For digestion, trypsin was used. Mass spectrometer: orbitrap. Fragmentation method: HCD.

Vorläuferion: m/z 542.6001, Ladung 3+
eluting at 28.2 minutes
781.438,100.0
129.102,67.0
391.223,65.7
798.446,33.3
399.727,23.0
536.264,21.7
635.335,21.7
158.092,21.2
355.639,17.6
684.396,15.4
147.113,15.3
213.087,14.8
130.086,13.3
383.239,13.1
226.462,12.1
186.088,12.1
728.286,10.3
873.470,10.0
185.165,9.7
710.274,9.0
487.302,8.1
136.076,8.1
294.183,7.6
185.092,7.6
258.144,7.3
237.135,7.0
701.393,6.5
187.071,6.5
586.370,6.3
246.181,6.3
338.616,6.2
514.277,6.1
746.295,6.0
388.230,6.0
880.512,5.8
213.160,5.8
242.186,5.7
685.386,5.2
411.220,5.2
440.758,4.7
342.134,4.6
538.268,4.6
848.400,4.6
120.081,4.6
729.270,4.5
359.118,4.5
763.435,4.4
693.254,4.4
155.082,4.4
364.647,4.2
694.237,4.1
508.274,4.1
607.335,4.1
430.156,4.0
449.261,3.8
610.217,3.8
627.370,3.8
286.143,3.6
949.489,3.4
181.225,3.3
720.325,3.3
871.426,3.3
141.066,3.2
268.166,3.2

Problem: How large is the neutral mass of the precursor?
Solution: First m/z − 1.00728, then × 3: 1624.778 Da.

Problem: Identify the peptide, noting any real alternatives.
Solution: NADENTTVPGLMHVK (confidence 90%)

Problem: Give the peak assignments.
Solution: y1-H2O = 129.102, y1-NH3 = 130.086, y1 = 147.113, internal PG = 155.082, a2 = 158.092, b2 = 186.088, internal AD = 187.071, internal HV = 237.135, y2 = 246.181, internal PGL = 268.166, internal DEN = 359.118, y3 = 383.239, y7++ = 391.223, b4 = 430.156, y8++ = 440.758, y4 = 514.277, internal PGLMH = 536.264, y5 = 627.370, internal PGLMHV = 635.335, y6 = 684.396, b7-H2O = 728.286, b7-NH3 = 729.270, b7 = 746.295, y7 = 781.438, y8 = 880.512

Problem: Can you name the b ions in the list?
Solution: b2, b4 and b7.

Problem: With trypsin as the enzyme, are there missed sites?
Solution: No missed sites.

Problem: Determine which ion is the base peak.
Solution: That peak, m/z 781.438, is y7: the last 7 residues (PGLMHVK), charge 1+.

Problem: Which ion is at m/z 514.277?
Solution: Ion y4 is the peak at m/z 514.277: the last 4 residues (MHVK), charge 1+.